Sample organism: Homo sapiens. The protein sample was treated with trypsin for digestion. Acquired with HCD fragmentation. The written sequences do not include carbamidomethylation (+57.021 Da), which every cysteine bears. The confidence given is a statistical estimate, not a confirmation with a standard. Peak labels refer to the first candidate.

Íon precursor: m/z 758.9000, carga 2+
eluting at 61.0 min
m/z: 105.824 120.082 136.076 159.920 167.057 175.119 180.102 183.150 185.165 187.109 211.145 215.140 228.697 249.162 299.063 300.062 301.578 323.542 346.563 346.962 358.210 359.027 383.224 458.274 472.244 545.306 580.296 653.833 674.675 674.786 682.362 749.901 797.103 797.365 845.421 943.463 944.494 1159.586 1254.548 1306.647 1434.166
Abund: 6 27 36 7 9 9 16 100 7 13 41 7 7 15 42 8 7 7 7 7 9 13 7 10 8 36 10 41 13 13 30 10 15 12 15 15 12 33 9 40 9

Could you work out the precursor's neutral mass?
1515.785 Da, from (m/z − 1.00728) × 2.

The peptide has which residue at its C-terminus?
That is arginine (R).

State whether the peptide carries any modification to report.
No modification to report.

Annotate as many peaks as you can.
175.119 y1, 458.274 y4, 545.306 y5, 682.362 y6, 845.421 y7, 944.494 y8, 1159.586 y11, 580.296 y11^2, 1306.647 y12, 653.833 y12^2, 211.145 b2, 358.210 b3, 183.150 a2, 749.901 precursor-H2O^2, 187.109 int(VS), 120.082 imm. F, 136.076 imm. Y

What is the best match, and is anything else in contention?
PIFGGTVYHSPVSR
Posterior probability: 0.99

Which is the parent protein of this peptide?
Protein regulator of cytokinesis 1 (PRC1, O43663), residues 504 to 517.

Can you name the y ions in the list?
y1, y4, y5, y6, y7, y8, y11 and y12.